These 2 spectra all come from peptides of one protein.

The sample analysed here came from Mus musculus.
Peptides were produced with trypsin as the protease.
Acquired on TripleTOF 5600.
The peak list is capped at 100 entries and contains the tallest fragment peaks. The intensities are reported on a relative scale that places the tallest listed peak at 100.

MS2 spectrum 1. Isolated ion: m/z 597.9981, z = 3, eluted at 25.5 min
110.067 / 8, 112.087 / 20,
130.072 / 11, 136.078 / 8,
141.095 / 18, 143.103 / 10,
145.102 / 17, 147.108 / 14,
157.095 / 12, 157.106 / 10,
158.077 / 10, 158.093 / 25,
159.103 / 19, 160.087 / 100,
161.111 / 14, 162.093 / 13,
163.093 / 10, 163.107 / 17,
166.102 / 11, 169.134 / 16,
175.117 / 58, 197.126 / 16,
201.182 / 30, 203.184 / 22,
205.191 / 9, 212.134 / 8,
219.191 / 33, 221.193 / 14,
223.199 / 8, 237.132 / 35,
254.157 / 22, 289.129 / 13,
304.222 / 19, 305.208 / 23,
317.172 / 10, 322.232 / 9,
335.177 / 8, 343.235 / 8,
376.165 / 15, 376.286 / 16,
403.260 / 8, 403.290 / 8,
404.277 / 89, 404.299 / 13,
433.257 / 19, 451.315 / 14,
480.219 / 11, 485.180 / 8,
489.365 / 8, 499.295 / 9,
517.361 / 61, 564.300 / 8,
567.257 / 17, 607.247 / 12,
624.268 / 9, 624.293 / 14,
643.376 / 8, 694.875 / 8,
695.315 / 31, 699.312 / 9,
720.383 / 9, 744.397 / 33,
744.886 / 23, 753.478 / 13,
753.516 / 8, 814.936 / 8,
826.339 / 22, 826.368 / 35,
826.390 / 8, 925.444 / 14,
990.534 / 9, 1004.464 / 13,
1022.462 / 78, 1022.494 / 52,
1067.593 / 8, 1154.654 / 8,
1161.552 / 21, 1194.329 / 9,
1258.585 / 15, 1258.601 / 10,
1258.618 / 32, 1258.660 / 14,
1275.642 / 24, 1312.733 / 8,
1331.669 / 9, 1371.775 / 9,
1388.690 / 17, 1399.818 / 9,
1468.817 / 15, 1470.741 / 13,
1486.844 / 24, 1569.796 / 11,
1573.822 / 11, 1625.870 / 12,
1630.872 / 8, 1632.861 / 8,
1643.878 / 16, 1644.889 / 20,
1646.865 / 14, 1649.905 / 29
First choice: [+304.2054]-VIPRPVMAGSSSMR
Conf.: firm
Peak assignments: 175.117 = y1, 480.219 = y4, 567.257 = y5, 624.268 = y6, 695.315 = y7, 826.368 = y8, 1022.462 = y10, 1275.642 = y12, 1388.690 = y13, 404.277 = b1, 517.361 = b2, 1399.818 = b11, 1486.844 = b12, 157.106 = y1-H2O, 158.093 = y1-NH3, 289.129 = y2-NH3, 376.165 = y3-NH3, 607.247 = y6-NH3, 1004.464 = y10-H2O, 1161.552 = y11-NH3, 1258.601 = y12-NH3, 753.478 = b4-NH3, 1468.817 = b12-H2O, 376.286 = a1, 489.365 = a2, 112.087 = R-NH3 immonium, 305.208 = whole tag

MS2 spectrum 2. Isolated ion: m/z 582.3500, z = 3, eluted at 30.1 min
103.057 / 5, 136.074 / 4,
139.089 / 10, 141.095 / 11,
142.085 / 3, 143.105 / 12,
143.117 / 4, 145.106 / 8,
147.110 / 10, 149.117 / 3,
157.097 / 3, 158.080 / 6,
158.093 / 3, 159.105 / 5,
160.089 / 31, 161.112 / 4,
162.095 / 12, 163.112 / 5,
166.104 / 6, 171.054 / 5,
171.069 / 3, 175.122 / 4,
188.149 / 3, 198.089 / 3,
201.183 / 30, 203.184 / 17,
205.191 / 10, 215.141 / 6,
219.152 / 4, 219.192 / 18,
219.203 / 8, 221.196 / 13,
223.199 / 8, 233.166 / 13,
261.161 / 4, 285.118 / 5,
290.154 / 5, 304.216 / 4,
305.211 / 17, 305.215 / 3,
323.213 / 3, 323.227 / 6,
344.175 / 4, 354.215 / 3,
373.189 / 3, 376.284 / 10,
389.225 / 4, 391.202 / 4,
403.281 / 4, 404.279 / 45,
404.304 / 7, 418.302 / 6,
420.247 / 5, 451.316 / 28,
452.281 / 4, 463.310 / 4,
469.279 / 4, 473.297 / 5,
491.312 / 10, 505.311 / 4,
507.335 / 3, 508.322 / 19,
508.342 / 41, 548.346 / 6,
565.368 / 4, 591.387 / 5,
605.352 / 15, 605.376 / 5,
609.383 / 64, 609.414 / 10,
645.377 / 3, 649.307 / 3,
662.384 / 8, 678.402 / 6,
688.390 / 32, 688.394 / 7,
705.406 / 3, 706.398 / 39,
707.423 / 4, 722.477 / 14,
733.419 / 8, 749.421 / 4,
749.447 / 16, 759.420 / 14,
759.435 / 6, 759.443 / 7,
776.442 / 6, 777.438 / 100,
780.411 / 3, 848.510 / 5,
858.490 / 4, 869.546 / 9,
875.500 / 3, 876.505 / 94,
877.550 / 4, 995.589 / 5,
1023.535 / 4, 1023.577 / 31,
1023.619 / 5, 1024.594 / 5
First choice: [+304.2054]-VSGGTAVFITGK[+304.2054]
Conf.: firm
Peak assignments: 451.316 = y1, 508.342 = y2, 609.383 = y3, 722.477 = y4, 869.546 = y5, 404.279 = b1, 491.312 = b2, 605.352 = b4, 706.398 = b5, 777.438 = b6, 876.505 = b7, 1023.577 = b8, 662.384 = y11-H2O 2+, 473.297 = b2-H2O, 688.394 = b5-H2O, 759.435 = b6-H2O, 858.490 = b7-H2O, 376.284 = a1, 463.310 = a2, 678.402 = a5, 749.447 = a6, 848.510 = a7, 305.211 = whole tag

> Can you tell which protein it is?
von Willebrand factor A domain-containing protein 5A (Vwa5a, Q99KC8).

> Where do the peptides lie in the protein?
VSGGTAVFITGK (436-447), VIPRPVMAGSSSMR (607-620).

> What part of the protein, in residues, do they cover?
They account for 26 of the protein's 793 residues (3%).